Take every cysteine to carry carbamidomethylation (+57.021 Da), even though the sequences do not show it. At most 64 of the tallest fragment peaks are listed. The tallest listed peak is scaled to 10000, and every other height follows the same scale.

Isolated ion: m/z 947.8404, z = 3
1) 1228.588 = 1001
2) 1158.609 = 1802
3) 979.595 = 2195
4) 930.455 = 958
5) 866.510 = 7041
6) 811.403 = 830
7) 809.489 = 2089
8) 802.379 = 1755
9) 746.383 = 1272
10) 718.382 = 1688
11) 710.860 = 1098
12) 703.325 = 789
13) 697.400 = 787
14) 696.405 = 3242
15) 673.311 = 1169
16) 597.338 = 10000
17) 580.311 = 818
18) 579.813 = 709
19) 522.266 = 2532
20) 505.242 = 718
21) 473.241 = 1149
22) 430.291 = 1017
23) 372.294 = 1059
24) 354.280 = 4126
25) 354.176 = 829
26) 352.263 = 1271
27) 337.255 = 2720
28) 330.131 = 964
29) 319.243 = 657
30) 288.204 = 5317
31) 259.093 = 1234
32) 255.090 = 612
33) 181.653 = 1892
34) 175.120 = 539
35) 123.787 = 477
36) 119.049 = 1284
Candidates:
1) QGPAPAPVTEPLFDAEELIGIVPPDLR (confidence 90%)
Calculated mass: 2840.4960 Da
Share of listed intensity explained: 64%
Taxon: Mycobacterium tuberculosis
Observed mass: 2840.499 Da
Order not fixed by the main ion series: Q1-A4, P5-A6, P7-V8, T9-L12, F13-L18, P23-D25
Peak annotations:
m/z 597.338: y5
m/z 866.510: y8
m/z 288.204: y2
m/z 696.405: y6
m/z 522.266: b6
m/z 979.595: y9
m/z 809.489: y7
m/z 1158.609: b12
m/z 718.382: b8
m/z 259.093: internal EE
m/z 473.241: internal PLFD
m/z 330.131: internal AEE
m/z 930.455: b10-18
m/z 354.176: b4
m/z 580.311: y5-17
m/z 505.242: b6-17
m/z 175.120: y1

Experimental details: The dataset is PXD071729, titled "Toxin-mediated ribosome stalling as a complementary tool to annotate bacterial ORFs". Origin (species): Mycobacterium tuberculosis H37Rv. Proteolysis was carried out with trypsin. Acquired on Orbitrap Eclipse.